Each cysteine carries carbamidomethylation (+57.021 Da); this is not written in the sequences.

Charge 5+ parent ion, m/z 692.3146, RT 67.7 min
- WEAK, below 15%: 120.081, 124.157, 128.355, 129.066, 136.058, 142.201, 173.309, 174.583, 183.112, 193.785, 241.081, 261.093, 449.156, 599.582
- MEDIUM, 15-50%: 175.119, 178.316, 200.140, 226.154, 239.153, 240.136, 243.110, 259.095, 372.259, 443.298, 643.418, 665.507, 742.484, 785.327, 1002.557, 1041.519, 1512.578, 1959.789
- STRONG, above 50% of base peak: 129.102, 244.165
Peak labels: y2 +PK (244.165), y3 +K (372.259), y4 +A (443.298), y6 +SL (643.418), y7 +V (742.484), y9 +ME (1002.557), b13^2 (785.327), y1-H2O (129.102), y2-H2O (226.154), b2-H2O (239.153), b2-NH3 (240.136), b2-H2O^2 (120.081)
Matches:
1) KQEEEEM(ox)DFRSGSPSDNSGAEEMEVSLAKPK (60%)

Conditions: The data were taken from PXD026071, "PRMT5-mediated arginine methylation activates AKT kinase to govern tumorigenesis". The sample was prepared from Homo sapiens. Conditions of this sample: strain: HEK293T; material: cells; genotype: HA-AKT1 overexpression; time: 48 h post transfection; extract: HA immunoprecipitation, AKT1 gel band. The enzyme used for digestion was trypsin. Acquired on Orbitrap Fusion Lumos with HCD.